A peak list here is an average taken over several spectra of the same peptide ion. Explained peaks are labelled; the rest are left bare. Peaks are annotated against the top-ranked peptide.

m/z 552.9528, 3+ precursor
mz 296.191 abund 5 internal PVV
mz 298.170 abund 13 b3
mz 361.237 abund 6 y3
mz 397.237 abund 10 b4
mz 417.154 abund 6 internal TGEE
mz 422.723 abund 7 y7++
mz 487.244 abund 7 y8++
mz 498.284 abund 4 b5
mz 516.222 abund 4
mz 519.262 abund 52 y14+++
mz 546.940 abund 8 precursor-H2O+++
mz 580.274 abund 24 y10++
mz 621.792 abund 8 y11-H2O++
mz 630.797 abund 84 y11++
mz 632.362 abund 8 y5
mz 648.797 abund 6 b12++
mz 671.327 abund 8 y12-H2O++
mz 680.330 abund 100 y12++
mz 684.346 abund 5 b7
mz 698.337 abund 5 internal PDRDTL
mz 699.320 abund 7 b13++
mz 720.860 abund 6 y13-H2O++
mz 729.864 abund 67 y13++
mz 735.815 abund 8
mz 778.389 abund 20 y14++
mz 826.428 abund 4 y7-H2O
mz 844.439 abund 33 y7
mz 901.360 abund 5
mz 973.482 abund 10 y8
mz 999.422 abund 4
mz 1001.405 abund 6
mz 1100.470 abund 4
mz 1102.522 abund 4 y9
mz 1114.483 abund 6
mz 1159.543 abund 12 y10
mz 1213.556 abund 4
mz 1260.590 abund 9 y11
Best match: TPVVTGEEPDRDTLK (prob. 0.99)
PTMs: none
Formula: C70H117N19O27
Calculated mass: 1655.8366 Da
Matched intensity: 93%
Bond coverage: 11 of 14

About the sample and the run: organism=Zea mays. Frag. method: CID.